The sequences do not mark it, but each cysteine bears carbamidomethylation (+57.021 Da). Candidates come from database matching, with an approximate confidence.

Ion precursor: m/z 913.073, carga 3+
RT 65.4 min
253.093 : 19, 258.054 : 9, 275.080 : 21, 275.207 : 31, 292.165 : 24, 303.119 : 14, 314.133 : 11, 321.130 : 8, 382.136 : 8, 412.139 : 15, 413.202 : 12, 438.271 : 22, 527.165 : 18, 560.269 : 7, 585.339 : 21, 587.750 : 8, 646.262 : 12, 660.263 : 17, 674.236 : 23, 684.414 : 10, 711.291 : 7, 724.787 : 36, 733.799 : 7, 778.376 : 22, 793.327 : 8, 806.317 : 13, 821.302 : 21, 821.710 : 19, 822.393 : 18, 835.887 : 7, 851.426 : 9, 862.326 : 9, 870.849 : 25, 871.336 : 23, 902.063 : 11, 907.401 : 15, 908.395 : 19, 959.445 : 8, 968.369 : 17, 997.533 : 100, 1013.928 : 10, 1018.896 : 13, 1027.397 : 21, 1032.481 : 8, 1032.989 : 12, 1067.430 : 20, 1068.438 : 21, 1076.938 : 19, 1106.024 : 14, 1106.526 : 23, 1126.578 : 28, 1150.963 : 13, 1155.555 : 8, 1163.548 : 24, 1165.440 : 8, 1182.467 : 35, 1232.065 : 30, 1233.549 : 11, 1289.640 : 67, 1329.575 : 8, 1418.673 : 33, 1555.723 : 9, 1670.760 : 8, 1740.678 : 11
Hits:
* NCHDFFFVDHEYEPSEVFYKK	99%
Mods: only the fixed ones
Formula: C128H169N29O37S
Share of listed intensity explained: 82%
Cleavages seen: 16 of 20
From protein: Uncharacterized protein (100118565, A0A7M6UW47)
Position in protein: 559-579
Observed mass: 2736.197 Da
Residues whose order the peaks leave open: N1-C2, P14-E16
Peak labels: y8 (997.53); y10 (1289.64); b11 2+ (724.79); b9 (1182.47); y11 (1418.67); y2 (275.21); y19 2+ (1232.07); y9 (1126.58); b13 2+ (870.85); int(YK) (292.17); y18 2+ (1163.55); b5 (674.24); y17 2+ 13C (1106.53); y3 (438.27); y12 2+ (778.38); b16 2+ (1027.40); b6 (821.30); b2 (275.08); b8 13C (1068.44); y4 (585.34); b8 (1067.43); int(HD) (253.09); y19 3+ (821.71); b17 2+ (1076.94); b4 (527.17); b10 2+ (660.26); b7 (968.37); prec-NH3 3+ (907.40); b3 (412.14); y17 2+ (1106.02); b16-NH3 2+ (1018.90); b12 2+ (806.32); y16 2+ 13C (1032.99); int(PSEV) (413.20); int(EPS) (314.13); b13 (1740.68); y5 (684.41); b2-NH3 (258.05); b13-NH3 2+ (862.33); int(DHE) (382.14); y16 2+ (1032.48); y13 (1670.76); b9-NH3 (1165.44); int(PSEVF) (560.27); y13 2+ (835.89)

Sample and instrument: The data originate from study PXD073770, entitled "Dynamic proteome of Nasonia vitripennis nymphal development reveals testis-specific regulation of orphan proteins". Sampled organism(s): Nasonia vitripennis. Proteolysis was carried out with trypsin. Instrument = Q Exactive HF.